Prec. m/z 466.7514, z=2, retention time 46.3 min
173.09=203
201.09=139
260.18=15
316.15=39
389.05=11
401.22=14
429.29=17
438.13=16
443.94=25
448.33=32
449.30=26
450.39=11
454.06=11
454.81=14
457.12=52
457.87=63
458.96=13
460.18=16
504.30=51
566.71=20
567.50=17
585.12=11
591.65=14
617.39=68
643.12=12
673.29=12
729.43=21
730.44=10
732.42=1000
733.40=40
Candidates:
1) SIDIDELK, probability 0.99
Mods: none; Elemental formula: C40H69N9O16; Theoretical neutral mass: 931.4862 Da; Matched intensity: 83%; Bond coverage: 4 of 7; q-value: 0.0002; Taxon: Clostridioides difficile; Residues whose order the peaks leave open: S1-I2, D5-E6, L7-K8
Labelled peaks:
- 732.42: y6
- 173.09: a2
- 201.09: b2
- 617.39: y5
- 457.87: prec-H2O(2+)
- 504.30: y4
- 733.40: y6 M+1
- 316.15: b3
- 429.29: b4
- 260.18: y2
- 673.29: b6

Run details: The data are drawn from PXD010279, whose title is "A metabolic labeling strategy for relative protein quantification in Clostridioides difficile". Sample source (organism): Clostridioides difficile 630. Sample conditions: strain: 630Δerm; material: cells; extract: cytosolic protein fraction; medium: brain heart infusion (BHI) complex medium; time: late exponential phase; internal standard: 15N-labelled cells grown on 15N-CDCM. The protease used was trypsin. Setup: LTQ Orbitrap Velos, CID. Fragment m/z values are accurate only to about 0.5.